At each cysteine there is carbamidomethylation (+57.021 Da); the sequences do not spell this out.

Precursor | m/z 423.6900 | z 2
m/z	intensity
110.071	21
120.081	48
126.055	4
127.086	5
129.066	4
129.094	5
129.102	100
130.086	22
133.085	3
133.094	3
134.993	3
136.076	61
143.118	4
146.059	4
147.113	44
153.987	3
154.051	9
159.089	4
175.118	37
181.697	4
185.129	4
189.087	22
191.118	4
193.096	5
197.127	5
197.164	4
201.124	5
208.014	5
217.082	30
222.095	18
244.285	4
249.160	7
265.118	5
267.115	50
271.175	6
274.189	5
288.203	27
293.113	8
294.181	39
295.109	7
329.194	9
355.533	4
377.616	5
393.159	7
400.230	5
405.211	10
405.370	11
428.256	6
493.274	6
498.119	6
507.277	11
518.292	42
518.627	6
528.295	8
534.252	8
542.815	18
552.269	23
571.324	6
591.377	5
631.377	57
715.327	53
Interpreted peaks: y1 +K at 147.113; y2 +F at 294.181; y4 +EE at 552.269; y5 +Y at 715.327; b2 +MY at 295.109; y1-H2O at 129.102; y1-NH3 at 130.086; y3-H2O at 405.211; y4-H2O at 534.252; a2 at 267.115; imm F at 120.081; imm Y at 136.076
ID: MYEEFK
Assignment confidence: 95%
Calculated mass: 845.3629 Da | Explained intensity: 49% | Bonds covered: 4 of 5 | Protein match: La-related protein 1 (LARP1, Q6PKG0) | Residues: 931-936 | Protein's organism: Homo sapiens | Residues whose order the peaks leave open: none

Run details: Biological source: Homo sapiens. Enzyme: trypsin. Fragmentation by HCD.